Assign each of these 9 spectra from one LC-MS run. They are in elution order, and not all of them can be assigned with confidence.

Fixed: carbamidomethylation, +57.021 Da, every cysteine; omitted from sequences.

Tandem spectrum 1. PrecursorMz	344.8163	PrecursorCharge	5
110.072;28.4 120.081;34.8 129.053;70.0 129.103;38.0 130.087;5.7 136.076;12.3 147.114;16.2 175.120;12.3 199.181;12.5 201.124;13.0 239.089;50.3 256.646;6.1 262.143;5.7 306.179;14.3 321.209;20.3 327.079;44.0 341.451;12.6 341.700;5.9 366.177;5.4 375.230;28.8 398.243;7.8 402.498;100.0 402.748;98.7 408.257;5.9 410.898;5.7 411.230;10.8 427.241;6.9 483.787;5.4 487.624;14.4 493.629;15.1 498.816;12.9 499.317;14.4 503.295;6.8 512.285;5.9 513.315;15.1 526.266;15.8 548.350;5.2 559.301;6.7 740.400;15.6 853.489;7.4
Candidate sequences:
#1 IVREKKILEVHIDK, probability 0.99
Protein: DnaJ homolog subfamily A member 1 (DNAJA1, P31689); Taxon: Homo sapiens
Peak assignments: 110.072 [imm(H)]; 129.103 [y1-H2O+]; 130.087 [y1-NH3+]; 147.114 [y1+]; 256.646 [y4++]; 262.143 [y2+]; 306.179 [y5++]; 375.230 [y3+]; 408.257 [y10+++]; 427.241 [y7++]; 483.787 [y8++]; 503.295 [y12+++]; 512.285 [y4+]; 740.400 [y6+]; 853.489 [y7+]

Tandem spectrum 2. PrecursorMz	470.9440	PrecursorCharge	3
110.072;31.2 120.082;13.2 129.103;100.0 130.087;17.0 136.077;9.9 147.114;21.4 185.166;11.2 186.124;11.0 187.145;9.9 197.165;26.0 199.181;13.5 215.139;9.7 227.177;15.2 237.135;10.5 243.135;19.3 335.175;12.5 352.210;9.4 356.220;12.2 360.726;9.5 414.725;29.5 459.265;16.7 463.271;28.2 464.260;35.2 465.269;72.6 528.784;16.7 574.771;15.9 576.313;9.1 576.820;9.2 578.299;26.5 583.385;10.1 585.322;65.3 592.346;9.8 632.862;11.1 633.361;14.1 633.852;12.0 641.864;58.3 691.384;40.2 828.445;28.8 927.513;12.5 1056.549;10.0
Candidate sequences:
#1 KILEVHIDKGMK, probability 0.98
Protein: DnaJ homolog subfamily A member 1 (DNAJA1, P31689); Taxon: Homo sapiens
Peak assignments: 110.072 [imm(H)]; 129.103 [y1-H2O+]; 130.087 [y1-NH3+]; 147.114 [y1+]; 186.124 [KG internal]; 199.181 [IL-CO internal]; 215.139 [LE-CO internal]; 227.177 [IL internal]; 237.135 [VH internal]; 243.135 [LE internal]; 335.175 [y3+]; 352.210 [b6-NH3++]; 356.220 [ILE internal]; 360.726 [b6++]; 414.725 [y7++]; 463.271 [y4+]; 464.260 [y8++]; 465.269 [precursor-NH3+++]; 528.784 [y9++]; 576.313 [y10-H2O++]; 578.299 [y5+]; 583.385 [b5+]; 585.322 [y10++]; 632.862 [b11++]; 633.361 [b11++ isotope]; 641.864 [y11++]; 691.384 [y6+]; 828.445 [y7+]; 927.513 [y8+]; 1056.549 [y9+]

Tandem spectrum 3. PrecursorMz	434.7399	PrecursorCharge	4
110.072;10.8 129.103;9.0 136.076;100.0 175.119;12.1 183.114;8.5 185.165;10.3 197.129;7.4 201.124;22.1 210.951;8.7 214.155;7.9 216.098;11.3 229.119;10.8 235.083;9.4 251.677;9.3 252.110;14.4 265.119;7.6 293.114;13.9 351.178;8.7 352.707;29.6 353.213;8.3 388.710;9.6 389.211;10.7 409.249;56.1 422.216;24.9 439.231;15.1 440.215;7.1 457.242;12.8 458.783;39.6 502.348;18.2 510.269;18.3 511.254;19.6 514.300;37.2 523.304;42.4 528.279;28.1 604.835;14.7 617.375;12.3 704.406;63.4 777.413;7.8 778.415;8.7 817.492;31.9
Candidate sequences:
#1 QISQAYEVLSDAKKR, probability 0.99
Protein: DnaJ homolog subfamily A member 1 (DNAJA1, P31689); Taxon: Homo sapiens
Peak assignments: 136.076 [imm(Y)]; 175.119 [y1+]; 183.114 [IS-H2O internal]; 201.124 [IS internal]; 214.155 [a2+]; 216.098 [SQ internal]; 229.119 [EV internal]; 251.677 [y4++]; 265.119 [YE-CO internal]; 293.114 [YE internal]; 352.707 [y6++]; 409.249 [y7++]; 439.231 [b4-H2O+]; 440.215 [b4-NH3+]; 457.242 [b4+]; 458.783 [y8++]; 502.348 [y4+]; 510.269 [b5-H2O+]; 511.254 [b5-NH3+]; 514.300 [y9-H2O++]; 523.304 [y9++]; 528.279 [b5+]; 604.835 [y10++]; 617.375 [y5+]; 704.406 [y6+]; 817.492 [y7+]

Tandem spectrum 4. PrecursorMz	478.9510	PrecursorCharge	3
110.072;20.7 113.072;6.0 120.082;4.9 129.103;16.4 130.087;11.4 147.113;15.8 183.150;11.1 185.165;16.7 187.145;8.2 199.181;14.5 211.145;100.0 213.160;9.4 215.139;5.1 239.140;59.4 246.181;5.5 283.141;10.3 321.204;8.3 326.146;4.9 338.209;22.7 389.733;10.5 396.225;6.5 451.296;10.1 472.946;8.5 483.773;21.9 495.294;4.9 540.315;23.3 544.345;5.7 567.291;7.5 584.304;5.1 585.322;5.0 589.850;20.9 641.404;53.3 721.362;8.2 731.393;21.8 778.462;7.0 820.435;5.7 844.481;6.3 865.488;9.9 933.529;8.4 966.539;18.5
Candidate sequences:
#1 (ac)-TIVITSHPGQIVK, probability 0.99
Protein: DnaJ homolog subfamily A member 1 (DNAJA1, P31689); Taxon: Homo sapiens
Peak assignments: 110.072 [imm(H)]; 129.103 [y1-H2O+]; 130.087 [y1-NH3+]; 147.113 [y1+]; 185.165 [IV-CO internal]; 187.145 [IT-CO internal]; 213.160 [IV internal]; 215.139 [IT internal]; 239.140 [b2-H2O+]; 246.181 [y2+]; 283.141 [PGQ internal]; 321.204 [y6++]; 326.146 [TSH internal]; 338.209 [b3-H2O+]; 389.733 [y7++]; 396.225 [PGQI internal]; 451.296 [b4-H2O+]; 472.946 [precursor-H2O+++]; 483.773 [y9++]; 495.294 [PGQIV internal]; 540.315 [y10++]; 544.345 [y5+]; 589.850 [y11++]; 641.404 [y6+]; 778.462 [y7+]; 865.488 [y8+]; 966.539 [y9+]

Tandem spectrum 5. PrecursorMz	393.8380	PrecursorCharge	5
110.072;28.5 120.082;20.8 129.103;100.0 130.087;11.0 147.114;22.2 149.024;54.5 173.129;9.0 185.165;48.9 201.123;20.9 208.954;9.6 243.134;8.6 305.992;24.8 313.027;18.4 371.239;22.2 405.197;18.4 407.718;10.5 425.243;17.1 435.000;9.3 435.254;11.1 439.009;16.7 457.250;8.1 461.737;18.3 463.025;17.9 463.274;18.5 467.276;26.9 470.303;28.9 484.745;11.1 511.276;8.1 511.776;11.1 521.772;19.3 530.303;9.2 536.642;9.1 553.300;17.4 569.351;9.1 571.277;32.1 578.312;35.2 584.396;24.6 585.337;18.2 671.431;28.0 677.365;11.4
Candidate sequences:
#1 VIKEVKILEVHVDKGMK, probability 0.99
Protein: DnaJ homolog subfamily A member 2 (DNAJA2, O60884); Taxon: Homo sapiens
Peak assignments: 110.072 [imm(H)]; 129.103 [y1-H2O+]; 130.087 [y1-NH3+]; 147.114 [y1+]; 185.165 [a2+]; 407.718 [y7++]; 457.250 [y8++]; 463.274 [y4+]; 470.303 [b4+]; 521.772 [y9++]; 578.312 [y10++]; 677.365 [y6+]

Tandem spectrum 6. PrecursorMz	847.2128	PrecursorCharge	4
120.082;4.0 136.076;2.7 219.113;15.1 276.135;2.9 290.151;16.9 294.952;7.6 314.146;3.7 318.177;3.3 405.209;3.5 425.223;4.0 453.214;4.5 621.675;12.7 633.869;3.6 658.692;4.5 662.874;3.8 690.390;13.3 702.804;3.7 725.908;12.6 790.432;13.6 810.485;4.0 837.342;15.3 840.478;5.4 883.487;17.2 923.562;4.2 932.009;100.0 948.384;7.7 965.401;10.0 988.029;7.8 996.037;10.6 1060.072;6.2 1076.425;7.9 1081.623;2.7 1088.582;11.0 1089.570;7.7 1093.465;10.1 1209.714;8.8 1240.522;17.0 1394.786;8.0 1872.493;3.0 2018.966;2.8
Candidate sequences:
#1 KILAAQGQLSAQGGAQPSVEAPAAPRPTATQLTR at M+1, probability 0.90
Protein: Mitochondrial glutamate carrier 1 (SLC25A22, Q9H936); Taxon: Homo sapiens
Peak assignments: 314.146 [QGQ internal]; 621.675 [y18+++]; 633.869 [b13++]; 690.390 [y13++]; 725.908 [y14++]; 790.432 [y7+]; 810.485 [b8+]; 883.487 [y17++]; 923.562 [b9+]; 932.009 [y18++]; 996.037 [y19++]; 1060.072 [y21++]; 1081.623 [b11+]; 1088.582 [y22++]; 1209.714 [b12+]; 1394.786 [b15+]

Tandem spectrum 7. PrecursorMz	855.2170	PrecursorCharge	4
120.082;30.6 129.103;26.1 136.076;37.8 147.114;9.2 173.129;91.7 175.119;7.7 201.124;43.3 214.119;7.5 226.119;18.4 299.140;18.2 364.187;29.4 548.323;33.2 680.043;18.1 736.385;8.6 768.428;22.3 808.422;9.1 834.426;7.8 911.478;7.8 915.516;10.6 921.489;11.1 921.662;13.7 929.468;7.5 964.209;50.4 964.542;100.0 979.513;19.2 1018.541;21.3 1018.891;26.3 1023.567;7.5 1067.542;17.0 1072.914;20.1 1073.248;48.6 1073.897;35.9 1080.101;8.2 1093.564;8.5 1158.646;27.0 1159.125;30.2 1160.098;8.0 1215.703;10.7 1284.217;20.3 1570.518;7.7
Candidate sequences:
#1 TVYYPQVHLGTISGAGMVRPTSVTPGLFQVLK at M+1, probability 0.50
#2 TVYYPQVHLGTISGAGMVRPTSVTPGLFQ(deam)VLK, probability 0.05
Peak assignments (top candidate): 120.082 [imm(F)]; 129.103 [y1-H2O+]; 136.076 [imm(Y)]; 147.114 [y1+]; 173.129 [a2+]; 201.124 [b2+]; 226.119 [PQ internal]; 364.187 [b3+]; 915.516 [y17++]; 929.468 [b18-NH3++]; 964.209 [y28+++]; 964.542 [y28+++ isotope]; 1072.914 [y30+++]; 1073.248 [y30+++ isotope]; 1158.646 [y23++]

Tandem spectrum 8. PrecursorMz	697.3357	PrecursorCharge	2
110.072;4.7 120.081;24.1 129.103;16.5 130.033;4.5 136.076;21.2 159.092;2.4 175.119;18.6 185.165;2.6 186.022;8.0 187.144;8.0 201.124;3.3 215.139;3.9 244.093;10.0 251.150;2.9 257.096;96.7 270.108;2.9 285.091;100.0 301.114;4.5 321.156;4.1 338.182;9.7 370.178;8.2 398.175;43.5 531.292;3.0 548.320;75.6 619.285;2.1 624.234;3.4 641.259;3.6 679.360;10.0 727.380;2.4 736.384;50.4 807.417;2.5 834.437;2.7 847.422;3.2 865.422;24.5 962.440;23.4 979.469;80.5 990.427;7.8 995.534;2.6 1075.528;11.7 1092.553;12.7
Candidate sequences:
#1 (ac)-CVLNEGMPIYR, probability 0.99
Protein: DnaJ homolog subfamily A member 1 (DNAJA1, P31689); Taxon: Homo sapiens
Peak assignments: 136.076 [imm(Y)]; 175.119 [y1+]; 244.093 [NE internal]; 301.114 [NEG internal]; 321.156 [y2-NH3+]; 338.182 [y2+]; 531.292 [y4-NH3+]; 548.320 [y4+]; 641.259 [b5-NH3+]; 679.360 [y5+]; 736.384 [y6+]; 847.422 [y7-H2O+]; 865.422 [y7+]; 962.440 [y8-NH3+]; 979.469 [y8+]; 1075.528 [y9-NH3+]; 1092.553 [y9+]

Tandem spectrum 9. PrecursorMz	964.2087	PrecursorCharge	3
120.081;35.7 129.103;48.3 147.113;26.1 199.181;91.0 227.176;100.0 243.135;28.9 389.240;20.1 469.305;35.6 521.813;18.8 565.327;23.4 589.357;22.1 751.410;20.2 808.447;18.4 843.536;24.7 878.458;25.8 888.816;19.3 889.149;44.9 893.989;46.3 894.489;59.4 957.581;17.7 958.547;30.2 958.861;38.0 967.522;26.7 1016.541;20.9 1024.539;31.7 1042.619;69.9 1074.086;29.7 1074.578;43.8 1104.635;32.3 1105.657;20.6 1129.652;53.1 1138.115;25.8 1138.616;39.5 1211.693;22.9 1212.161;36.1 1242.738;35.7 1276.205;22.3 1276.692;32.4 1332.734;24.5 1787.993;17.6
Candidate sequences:
#1 LIIEFKVNFPENGFLSPDKLSLLEK, probability 0.99
Protein: DnaJ homolog subfamily A member 1 (DNAJA1, P31689); Taxon: Homo sapiens
Peak assignments: 120.081 [imm(F)]; 129.103 [y1-H2O+]; 147.113 [y1+]; 199.181 [a2+]; 227.176 [b2+]; 243.135 [IE internal]; 389.240 [y3+]; 469.305 [b4+]; 521.813 [y9++]; 565.327 [y10++]; 589.357 [y5+]; 751.410 [b13++]; 843.536 [b7+]; 888.816 [y23+++]; 889.149 [y23+++ isotope]; 893.989 [y16++]; 894.489 [y16++ isotope]; 957.581 [b8+]; 967.522 [y17++]; 1024.539 [y18++]; 1042.619 [y9+]; 1074.086 [y19++]; 1129.652 [y10+]; 1138.115 [y20++]; 1138.616 [y20++ isotope]; 1242.738 [y11+]; 1332.734 [y23++]

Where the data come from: The biological material was derived from Homo sapiens. Digestion: trypsin. The technique used to fragment the peptides was HCD.